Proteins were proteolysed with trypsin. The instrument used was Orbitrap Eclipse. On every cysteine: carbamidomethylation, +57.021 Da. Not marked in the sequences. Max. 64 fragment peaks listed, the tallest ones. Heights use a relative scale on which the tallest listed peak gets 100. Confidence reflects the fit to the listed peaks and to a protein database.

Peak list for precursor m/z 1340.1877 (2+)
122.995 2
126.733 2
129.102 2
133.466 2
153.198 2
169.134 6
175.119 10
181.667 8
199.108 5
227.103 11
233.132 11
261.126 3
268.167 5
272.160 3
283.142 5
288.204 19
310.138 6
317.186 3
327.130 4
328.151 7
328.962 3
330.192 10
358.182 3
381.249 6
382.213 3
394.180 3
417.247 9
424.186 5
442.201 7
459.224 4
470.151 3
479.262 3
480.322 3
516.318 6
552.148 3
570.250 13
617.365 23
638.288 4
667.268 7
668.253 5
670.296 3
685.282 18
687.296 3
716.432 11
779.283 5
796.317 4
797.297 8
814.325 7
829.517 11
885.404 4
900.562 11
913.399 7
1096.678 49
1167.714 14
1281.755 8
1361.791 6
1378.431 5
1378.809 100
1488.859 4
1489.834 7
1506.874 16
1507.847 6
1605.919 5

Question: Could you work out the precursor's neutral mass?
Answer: Neutral mass: 2678.361 Da; formula: (m/z − 1.00728) × 2.

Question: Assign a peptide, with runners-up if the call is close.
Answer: {"M(ox)LPETNQDEVQPNAPVALVTVEIR": "near certain, 99%"}

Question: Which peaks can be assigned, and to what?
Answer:
* 175.119 = y1
* 288.204 = y2
* 417.247 = y3
* 516.318 = y4
* 617.365 = y5
* 716.432 = y6
* 829.517 = y7
* 900.562 = y8
* 1096.678 = y10
* 1167.714 = y11
* 1281.755 = y12
* 1378.809 = y13
* 1506.874 = y14
* 1605.919 = y15
* 261.126 = b2
* 358.182 = b3
* 1361.791 = y13-NH3
* 1488.859 = y14-H2O
* 1489.834 = y14-NH3
* 685.282 = b6-NH3
* 233.132 = a2
* 199.108 = int(PE-CO)
* 227.103 = int(PE)
* 268.167 = int(APV)
* 283.142 = int(PNA)
* 328.151 = int(PET)
* 381.249 = int(PVAL)
* 382.213 = int(NAPV)
* 479.262 = int(PNAPV)
* 480.322 = int(PVALV)
* 570.250 = int(PETNQ)

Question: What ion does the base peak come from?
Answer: For m/z 1378.809, the assignment is y13: the last 13 residues (PNAPVALVTVEIR), charge 1+.

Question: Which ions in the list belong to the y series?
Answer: y1, y2, y3, y4, y5, y6, y7, y8, y10, y11, y12, y13, y14 and y15.

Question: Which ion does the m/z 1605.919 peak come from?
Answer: The ion observed at m/z 1605.919 is y15. It represents the last 15 residues (VQPNAPVALVTVEIR), charge 1+.